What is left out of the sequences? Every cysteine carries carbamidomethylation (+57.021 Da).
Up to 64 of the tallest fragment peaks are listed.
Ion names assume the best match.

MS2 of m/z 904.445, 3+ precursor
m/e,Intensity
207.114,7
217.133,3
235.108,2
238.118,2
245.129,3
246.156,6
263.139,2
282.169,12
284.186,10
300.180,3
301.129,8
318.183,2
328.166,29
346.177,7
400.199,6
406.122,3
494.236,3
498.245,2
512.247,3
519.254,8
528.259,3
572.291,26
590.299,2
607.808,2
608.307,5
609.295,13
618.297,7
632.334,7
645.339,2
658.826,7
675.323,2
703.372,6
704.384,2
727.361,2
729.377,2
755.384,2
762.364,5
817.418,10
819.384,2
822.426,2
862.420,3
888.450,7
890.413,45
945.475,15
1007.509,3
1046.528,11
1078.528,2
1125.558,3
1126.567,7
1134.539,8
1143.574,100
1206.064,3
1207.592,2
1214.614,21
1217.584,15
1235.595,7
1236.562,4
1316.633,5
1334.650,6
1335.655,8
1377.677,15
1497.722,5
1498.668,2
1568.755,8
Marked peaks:
ion	m/z
y4	519.25
y5	632.33
y6	703.37
y7	817.42
y8	888.45
y9	945.48
y10	1046.53
y11	1143.57
y11(2+)	572.29
y12	1214.61
y12(2+)	607.81
y13	1377.68
b2	301.13
b3	400.20
b4	528.26
b5	675.32
b6	762.36
b7	819.38
b8	890.41
b9(2+)	494.24
b10	1134.54
b11	1235.60
b11(2+)	618.30
b12	1334.65
b13	1497.72
b14	1568.76
y11-H2O	1125.56
y11-NH3	1126.57
b11-H2O	1217.58
b11-H2O(2+)	609.30
b12-H2O	1316.63
b12-H2O(2+)	658.83
a8	862.42
a11	1207.59
internal-FS-CO	207.11
internal-PF-CO	217.13
internal-FS	235.11
internal-PF	245.13
internal-VY	263.14
internal-PFT-H2O	328.17
internal-PFT	346.18
internal-PTGANA	512.25
internal-PFTVY	608.31
b12 iso1	1335.66
Best match: YHVQFSGAPFTVYAPTGANALTNER [0.99]
Modifications: none
Calculated monoisotopic mass: 2710.3140 Da
Matched intensity: 87%
Cleavages seen: 20 of 24
Species: Myxococcus xanthus
Neutral mass: 2710.313 Da

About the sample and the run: The specimen is from Myxococcus xanthus DK 1622. The sample: strain: DK1622 derivative. Proteolytic enzyme: trypsin. Data acquired on Q Exactive.